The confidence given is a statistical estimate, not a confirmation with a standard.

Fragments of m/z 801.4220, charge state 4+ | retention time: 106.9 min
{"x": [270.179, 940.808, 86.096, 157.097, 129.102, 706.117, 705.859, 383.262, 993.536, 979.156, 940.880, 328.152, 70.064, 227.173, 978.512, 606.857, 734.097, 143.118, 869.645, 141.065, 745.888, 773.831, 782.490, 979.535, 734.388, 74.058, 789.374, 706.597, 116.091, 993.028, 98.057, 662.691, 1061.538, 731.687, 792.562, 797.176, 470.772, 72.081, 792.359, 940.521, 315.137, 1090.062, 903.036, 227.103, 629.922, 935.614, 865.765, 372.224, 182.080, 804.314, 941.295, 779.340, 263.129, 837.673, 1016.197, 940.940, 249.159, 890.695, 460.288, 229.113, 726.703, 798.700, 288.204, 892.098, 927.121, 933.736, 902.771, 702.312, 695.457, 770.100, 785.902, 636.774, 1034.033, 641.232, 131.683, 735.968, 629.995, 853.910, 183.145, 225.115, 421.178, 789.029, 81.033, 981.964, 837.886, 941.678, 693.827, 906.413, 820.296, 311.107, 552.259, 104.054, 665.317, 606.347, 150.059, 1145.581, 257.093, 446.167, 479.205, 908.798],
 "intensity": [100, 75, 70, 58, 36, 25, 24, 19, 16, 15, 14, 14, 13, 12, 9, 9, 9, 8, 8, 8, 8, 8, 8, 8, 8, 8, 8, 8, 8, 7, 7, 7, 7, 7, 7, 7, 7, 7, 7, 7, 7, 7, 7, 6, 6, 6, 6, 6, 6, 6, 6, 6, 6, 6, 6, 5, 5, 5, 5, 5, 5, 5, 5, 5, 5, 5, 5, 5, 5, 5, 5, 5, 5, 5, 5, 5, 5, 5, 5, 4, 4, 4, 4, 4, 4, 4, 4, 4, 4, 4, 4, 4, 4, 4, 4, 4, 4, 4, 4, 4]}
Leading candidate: [+43.0058]-ILLPETWQGHPLGLDYDQERPQIATLR
ID confidence: 40%
Ion assignments: 70.064 is Imm-P; 86.096 is Imm-L/I; 129.102 is a1; 157.097 is b1; 227.103 is int. PE; 227.173 is int. LL; 270.179 is b2; 288.204 is y2; 328.152 is int. PET; 372.224 is y3-NH3; 383.262 is b3; 460.288 is y4; 606.347 is y10++; 629.995 is y16+++; 705.859 is y24++++; 706.117 is y24++++ isotope; 734.388 is b13-H2O++; 797.176 is precursor-NH3++++; 940.808 is y24+++; 978.512 is y25+++; 993.028 is y17++; 993.536 is y17++ isotope; 1016.197 is y26+++; 1090.062 is y19++; 1145.581 is y20-NH3++

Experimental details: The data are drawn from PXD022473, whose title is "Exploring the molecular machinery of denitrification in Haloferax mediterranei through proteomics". The sample originates from Haloferax mediterranei ATCC 33500. Sample details: strain: R-4 (ATCC 33500); material: membrane fraction (detergent micelles); genotype: wild type; treatment: anaerobic with 50 mM nitrate (denitrifying); time: 6 days anaerobic incubation; medium: 20% salt water with 0.5% yeast extract; extract: Triton X-100 solubilised membrane proteins; method: reversed-phase peptide LC, positive ESI QTOF, Auto MS/MS. The protease used was trypsin. Fragmentation was carried out by CID.